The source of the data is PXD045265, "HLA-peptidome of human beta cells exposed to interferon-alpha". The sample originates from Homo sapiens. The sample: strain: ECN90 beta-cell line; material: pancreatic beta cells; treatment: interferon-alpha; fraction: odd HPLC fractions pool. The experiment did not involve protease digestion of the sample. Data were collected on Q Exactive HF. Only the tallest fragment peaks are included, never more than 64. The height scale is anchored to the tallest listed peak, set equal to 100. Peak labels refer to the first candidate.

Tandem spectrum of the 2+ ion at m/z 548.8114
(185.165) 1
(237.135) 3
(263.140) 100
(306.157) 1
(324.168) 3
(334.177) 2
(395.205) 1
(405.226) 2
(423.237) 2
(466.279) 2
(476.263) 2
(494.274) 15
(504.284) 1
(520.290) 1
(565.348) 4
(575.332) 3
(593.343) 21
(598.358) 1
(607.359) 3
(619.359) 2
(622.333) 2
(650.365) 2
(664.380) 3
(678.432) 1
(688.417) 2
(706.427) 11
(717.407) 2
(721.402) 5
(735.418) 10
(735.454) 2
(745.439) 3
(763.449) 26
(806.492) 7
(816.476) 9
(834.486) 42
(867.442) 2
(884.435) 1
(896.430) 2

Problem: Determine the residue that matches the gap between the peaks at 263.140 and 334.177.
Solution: Observed difference: 71.037. Matching residue: alanine (A). Residue mass: 71.037.

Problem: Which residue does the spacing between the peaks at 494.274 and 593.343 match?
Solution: The spacing of 99.069 matches valine (V), whose residue mass is 99.068.

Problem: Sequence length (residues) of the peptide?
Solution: Its length is 11 residues.

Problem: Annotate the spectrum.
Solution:
y2 +PF: 263.140
y3 +A: 334.177
y5 +IG: 504.284
b2 +VH: 237.135
b3 +S: 324.168
b4 +V: 423.237
b5 +A: 494.274
b6 +V: 593.343
b7 +I: 706.427
b8 +G: 763.449
b9 +A: 834.486
b10^2+ +P: 466.279
b3-H2O: 306.157
b4-H2O: 405.226
b5-H2O: 476.263
b6-H2O: 575.332
b7-H2O: 688.417
b8-H2O: 745.439
b9-H2O: 816.476
a6: 565.348
a7: 678.432
a8: 735.454
a9: 806.492
HSVA internal: 395.205

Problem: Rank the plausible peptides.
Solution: VHSVAVIGAPF
Conf.: 0.98